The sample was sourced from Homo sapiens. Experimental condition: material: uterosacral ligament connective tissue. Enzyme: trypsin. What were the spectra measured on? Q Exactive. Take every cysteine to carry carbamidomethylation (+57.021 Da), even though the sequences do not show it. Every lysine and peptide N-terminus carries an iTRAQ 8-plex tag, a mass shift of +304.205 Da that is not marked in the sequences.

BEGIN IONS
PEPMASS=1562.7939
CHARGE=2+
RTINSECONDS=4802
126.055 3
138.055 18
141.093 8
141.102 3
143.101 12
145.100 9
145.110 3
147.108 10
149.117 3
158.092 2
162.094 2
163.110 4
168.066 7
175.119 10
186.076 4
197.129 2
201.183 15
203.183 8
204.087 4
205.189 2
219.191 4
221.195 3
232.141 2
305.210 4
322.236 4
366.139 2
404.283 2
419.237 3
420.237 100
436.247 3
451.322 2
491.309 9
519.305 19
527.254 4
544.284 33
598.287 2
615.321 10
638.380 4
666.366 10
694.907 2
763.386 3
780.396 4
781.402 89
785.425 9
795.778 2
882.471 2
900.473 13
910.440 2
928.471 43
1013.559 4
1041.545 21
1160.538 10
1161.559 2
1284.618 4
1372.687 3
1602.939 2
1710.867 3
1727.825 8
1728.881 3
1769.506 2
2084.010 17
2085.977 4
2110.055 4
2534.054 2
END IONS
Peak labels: [(158.092, "y1-NH3"), (175.119, "y1"), (232.141, "y2"), (305.210, "intact tag"), (420.237, "b1"), (491.309, "a2"), (519.305, "b2"), (527.254, "y5-NH3"), (544.284, "y5"), (598.287, "y6-NH3"), (615.321, "y6"), (638.380, "a3"), (666.366, "b3"), (763.386, "b4-H2O"), (781.402, "b4"), (785.425, "y8"), (900.473, "a5"), (928.471, "b5"), (1013.559, "a6"), (1041.545, "b6"), (1160.538, "y11"), (1372.687, "y13"), (1710.867, "y16-NH3"), (2084.010, "y20")]
First choice: DVFDFIPGSDQLNVISCQGLAPSQGR - near certain, 99%
Mods: only the fixed ones
Mass error: +4.2 ppm
Explained intensity: 70%
Backbone bonds with an ion: 13 of 25
Protein: Collagen alpha-1(VI) chain (COL6A1, P12109)
Protein's organism: Homo sapiens
Observed mass: 3123.573 Da
Stretches of unproven order: P7-N13, V14-I15, S16-Q18, G19-L20, P22-Q24